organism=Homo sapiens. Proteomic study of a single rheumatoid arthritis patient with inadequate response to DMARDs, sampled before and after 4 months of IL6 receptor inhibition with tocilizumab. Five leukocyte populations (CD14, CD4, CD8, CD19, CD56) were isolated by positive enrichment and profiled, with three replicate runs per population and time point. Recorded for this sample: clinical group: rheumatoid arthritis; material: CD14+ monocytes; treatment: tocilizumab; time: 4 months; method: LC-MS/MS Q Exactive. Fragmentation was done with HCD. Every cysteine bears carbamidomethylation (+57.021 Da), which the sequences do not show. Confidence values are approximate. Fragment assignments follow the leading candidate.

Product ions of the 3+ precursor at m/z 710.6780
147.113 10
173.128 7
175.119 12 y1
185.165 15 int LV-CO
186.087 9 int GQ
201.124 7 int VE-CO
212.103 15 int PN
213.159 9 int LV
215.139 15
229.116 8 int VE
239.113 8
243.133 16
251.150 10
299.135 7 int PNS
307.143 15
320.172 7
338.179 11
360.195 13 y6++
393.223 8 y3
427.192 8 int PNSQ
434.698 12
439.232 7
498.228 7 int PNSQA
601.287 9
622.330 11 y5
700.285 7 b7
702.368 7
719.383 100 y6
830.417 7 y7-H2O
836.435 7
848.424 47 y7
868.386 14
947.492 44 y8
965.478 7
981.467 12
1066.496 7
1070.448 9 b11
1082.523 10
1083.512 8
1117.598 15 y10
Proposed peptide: SDPNSQAGQQGLVEPTQFAR
Certainty: probable
PTMs: none
Molecular formula: C89H140N28O33
Explained intensity: 64%
Bond coverage: 9 of 19
Organism: Homo sapiens
Measured neutral mass: 2129.012 Da
Order not shown by the fragments: S1-A7, G8-Q10, T16-Q17, F18-A19